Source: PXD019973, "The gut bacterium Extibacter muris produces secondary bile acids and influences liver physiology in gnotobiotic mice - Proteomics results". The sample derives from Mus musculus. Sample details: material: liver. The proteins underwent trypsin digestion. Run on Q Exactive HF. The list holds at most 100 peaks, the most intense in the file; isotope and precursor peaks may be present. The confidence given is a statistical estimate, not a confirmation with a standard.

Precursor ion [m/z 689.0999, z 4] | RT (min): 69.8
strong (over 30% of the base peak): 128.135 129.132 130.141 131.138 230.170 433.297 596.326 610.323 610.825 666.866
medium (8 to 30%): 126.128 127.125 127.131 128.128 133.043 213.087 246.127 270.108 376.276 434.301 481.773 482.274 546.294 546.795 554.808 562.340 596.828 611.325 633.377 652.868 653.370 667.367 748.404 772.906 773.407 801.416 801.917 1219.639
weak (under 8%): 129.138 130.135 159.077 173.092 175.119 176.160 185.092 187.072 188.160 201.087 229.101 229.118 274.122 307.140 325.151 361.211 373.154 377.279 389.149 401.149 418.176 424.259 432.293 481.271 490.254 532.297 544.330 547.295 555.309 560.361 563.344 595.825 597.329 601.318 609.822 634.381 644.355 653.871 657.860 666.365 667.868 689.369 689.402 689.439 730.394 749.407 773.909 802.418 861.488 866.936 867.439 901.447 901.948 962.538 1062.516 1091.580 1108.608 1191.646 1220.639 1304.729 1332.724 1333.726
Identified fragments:
376.276	y1 +K[+229.1629]
433.297	y2 +G
562.340	y3 +E
633.377	y4 +A
748.404	y5 +D
861.488	y6 +I
361.211	b1 +[+229.1629]-M
490.254	b2 +E
424.259	b3(2+) +K[+229.1629]
962.538	b4 +D
481.773	b4(2+)
1091.580	b5 +E
546.294	b5(2+)
1219.639	b6 +Q
610.323	b6(2+)
1332.724	b7 +I
666.866	b7(2+)
772.906	b9(2+) +PD
801.416	b10(2+) +G
866.936	b11(2+) +M
544.330	y3-H2O
730.394	y5-H2O
601.318	b6-H2O(2+)
657.860	b7-H2O(2+)
1191.646	a6
1304.729	a7
159.077	internal DA-CO
173.092	internal AE-CO
185.092	internal PD-CO
187.072	internal DA
201.087	internal AE
213.087	internal PD
229.118	internal ID
246.127	internal C[+57.0215]I-CO
270.108	internal PDG
274.122	internal C[+57.0215]I
389.149	internal C[+57.0215]ID
401.149	internal PDGM
133.043	immonium C(cam)
230.170	cleaved tag
126.128	reporter ion
127.125	reporter ion
127.131	reporter ion
128.128	reporter ion
128.135	reporter ion
129.132	reporter ion
129.138	reporter ion
130.135	reporter ion
130.141	reporter ion
131.138	reporter ion
377.279	y1 M+1
434.301	y2 M+1
482.274	b4(2+) M+1
546.795	b5(2+) M+1
547.295	b5(2+) M+2
563.344	y3 M+1
610.825	b6(2+) M+1
611.325	b6(2+) M+2
634.381	y4 M+1
667.367	b7(2+) M+1
667.868	b7(2+) M+2
749.407	y5 M+1
773.407	b9(2+) M+1
773.909	b9(2+) M+2
801.917	b10(2+) M+1
802.418	b10(2+) M+2
867.439	b11(2+) M+1
1220.639	b6 M+1
1333.726	b7 M+1
Proposed peptide: [+229.1629]-MEK[+229.1629]DEQIPDGMC[+57.0215]IDAEGK[+229.1629], 99%
Chemical formula: C107[13C]12H196N25[15N]3O39S3
Calculated mass: 2752.3690 Da
Mass error: +0.5 ppm
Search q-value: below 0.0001
Protein match: Regucalcin (Rgn, Q64374)
Observed mass: 2752.370 Da